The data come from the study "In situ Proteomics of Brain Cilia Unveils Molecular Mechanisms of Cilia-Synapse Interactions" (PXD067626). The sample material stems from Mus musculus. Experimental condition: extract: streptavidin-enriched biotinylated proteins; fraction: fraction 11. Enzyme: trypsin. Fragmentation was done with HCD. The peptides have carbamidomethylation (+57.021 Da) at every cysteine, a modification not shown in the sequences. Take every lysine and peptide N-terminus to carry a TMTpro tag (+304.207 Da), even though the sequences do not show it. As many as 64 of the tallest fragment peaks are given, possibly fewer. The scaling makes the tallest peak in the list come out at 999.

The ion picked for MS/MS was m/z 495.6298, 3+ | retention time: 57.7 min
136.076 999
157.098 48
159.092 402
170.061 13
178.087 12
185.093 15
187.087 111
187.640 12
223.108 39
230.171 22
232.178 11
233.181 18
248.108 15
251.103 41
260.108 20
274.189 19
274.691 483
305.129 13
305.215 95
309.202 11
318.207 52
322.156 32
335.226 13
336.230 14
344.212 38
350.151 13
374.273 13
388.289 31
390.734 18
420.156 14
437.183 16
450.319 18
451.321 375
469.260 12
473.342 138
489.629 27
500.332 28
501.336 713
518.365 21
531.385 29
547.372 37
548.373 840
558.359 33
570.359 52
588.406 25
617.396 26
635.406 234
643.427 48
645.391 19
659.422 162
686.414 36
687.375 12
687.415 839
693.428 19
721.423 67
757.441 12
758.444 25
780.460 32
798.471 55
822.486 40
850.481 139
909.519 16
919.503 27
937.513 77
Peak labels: [(136.076, "immonium Y"), (548.373, "y(2)+"), (687.415, "b(3)+"), (501.336, "b(2)+"), (274.691, "y(2)++"), (159.092, "immonium W"), (451.321, "y(1)+"), (635.406, "y(3)+"), (659.422, "a(3)+"), (850.481, "b(4)+"), (473.342, "a(2)+"), (305.215, "tag ion"), (937.513, "b(5)+"), (798.471, "y(4)+"), (318.207, "y(3)++"), (157.098, "internal-SP-CO"), (251.103, "internal-YS"), (822.486, "a(4)+"), (223.108, "internal-YS-CO"), (780.460, "y(4)-H2O+"), (322.156, "internal-WY-CO"), (489.629, "parent-H2O+++"), (919.503, "b(5)-H2O+"), (617.396, "y(3)-H2O+"), (390.734, "y(4)-H2O++"), (909.519, "a(5)+"), (437.183, "internal-WYS"), (185.093, "internal-SP"), (350.151, "internal-WY"), (374.273, "a(1)+"), (309.202, "y(3)-H2O++")]
Possible identities:
1. PVWYSPK, probability 98%
Mods: only the fixed ones; Molecular formula: C60[13C]14H111N11[15N]4O16; Calculated mass: 1483.8684 Da; Mass error: -0.6 ppm; Matched intensity: 87%; Bond coverage: 5 of 6; Protein's organism: Mus musculus; Measured neutral mass: 1483.868 Da